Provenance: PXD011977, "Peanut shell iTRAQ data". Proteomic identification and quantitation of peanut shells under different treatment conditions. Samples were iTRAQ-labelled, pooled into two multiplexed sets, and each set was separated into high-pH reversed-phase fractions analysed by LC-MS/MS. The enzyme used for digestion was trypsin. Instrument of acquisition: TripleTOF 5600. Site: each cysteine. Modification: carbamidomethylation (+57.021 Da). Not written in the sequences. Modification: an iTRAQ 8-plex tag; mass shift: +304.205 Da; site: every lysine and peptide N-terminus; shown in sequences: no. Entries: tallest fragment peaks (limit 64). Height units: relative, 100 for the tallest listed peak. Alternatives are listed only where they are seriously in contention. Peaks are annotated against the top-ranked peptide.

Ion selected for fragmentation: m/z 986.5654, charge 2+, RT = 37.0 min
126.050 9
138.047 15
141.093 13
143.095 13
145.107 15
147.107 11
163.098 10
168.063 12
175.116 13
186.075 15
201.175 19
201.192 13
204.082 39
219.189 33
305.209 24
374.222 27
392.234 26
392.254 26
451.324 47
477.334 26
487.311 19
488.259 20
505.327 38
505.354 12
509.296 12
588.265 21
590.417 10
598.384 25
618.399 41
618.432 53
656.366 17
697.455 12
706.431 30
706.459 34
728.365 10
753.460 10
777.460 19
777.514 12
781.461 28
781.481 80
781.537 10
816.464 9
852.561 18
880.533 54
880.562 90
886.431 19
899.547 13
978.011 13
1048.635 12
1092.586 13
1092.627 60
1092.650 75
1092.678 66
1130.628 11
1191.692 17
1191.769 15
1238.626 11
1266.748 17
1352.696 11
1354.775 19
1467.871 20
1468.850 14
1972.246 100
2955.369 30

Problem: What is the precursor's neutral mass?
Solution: It is 1971.116 Da, since (m/z − 1.00728) × 2 gives that value.

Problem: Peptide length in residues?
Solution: The peptide is 13 residues long.

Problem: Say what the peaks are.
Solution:
ion	m/z
y1	451.324
a2	477.334
b2-H2O	487.311
b2	505.327
a3	590.417
y4	706.431
b4	781.481
b5	880.533
b7	1048.635
y8	1092.627
y9	1191.692
b9	1266.748
y10	1354.775
y11	1467.871

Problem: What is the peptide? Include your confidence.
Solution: SILYVPAFAPTGK (confidence 99%)

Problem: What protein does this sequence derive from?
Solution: Uncharacterized protein (Ahy_B07g088881, A0A444YFP3), residues 392 to 404 (shared; other genes: 2).